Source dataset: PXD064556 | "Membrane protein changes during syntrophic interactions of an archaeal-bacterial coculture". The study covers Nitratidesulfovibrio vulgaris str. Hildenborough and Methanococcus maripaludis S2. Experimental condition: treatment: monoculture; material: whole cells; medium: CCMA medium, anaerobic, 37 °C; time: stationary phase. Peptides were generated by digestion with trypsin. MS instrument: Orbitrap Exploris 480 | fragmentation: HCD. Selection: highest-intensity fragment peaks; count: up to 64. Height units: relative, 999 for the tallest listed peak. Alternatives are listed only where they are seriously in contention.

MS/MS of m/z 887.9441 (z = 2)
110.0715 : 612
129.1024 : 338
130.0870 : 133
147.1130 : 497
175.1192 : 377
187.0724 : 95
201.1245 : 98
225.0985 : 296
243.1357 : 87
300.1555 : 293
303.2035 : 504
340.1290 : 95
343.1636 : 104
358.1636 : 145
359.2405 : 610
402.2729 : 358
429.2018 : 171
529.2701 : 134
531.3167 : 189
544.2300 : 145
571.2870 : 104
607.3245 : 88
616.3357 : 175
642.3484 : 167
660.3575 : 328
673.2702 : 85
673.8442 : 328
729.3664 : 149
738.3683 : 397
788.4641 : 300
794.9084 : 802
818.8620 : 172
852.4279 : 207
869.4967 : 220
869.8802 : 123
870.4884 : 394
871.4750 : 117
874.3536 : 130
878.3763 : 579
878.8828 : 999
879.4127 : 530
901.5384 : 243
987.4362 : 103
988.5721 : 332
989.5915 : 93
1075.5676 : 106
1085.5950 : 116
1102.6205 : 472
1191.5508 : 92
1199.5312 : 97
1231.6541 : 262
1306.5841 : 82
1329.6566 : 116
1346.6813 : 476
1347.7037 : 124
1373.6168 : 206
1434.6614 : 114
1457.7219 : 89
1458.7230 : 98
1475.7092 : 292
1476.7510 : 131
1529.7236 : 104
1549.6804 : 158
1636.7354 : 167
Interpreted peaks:
129.1024	y1-H2O
130.0870	y1-NH3
147.1130	y1
187.0724	b2
201.1245	int. SL
243.1357	int. IE
300.1555	b3
303.2035	y3
358.1636	int. DIE
402.2729	y4
429.2018	b4
531.3167	y5
544.2300	b5
607.3245	y11-H2O^2
616.3357	y11^2
642.3484	y6-H2O
660.3575	y6
673.2702	b6
673.8442	y12^2
729.3664	y13-H2O^2
738.3683	y13^2
788.4641	y7
794.9084	y14^2
852.4279	y15^2
874.3536	b8
879.4127	precursor-NH3^2
901.5384	y8
987.4362	b9
988.5721	y9
1085.5950	y10-NH3
1102.6205	y10
1231.6541	y11
1329.6566	y12-NH3
1346.6813	y12
1373.6168	b12
1457.7219	y13-H2O
1458.7230	y13-NH3
1475.7092	y13
1529.7236	b14
Peptide call: ADIEDENSLKEEVGVK
Estimated confidence: 99%
Modifications: none
Chemical formula: C74H123N19O31
Monoisotopic mass: 1773.8632 Da
Precursor error: +5.9 ppm
Share of listed intensity explained: 61%
Cleavages seen: 15 of 15
Protein match: Conserved hypothetical archaeal protein (MMP0177, Q6M0U1)
Residues: 48-63
Observed mass: 1773.874 Da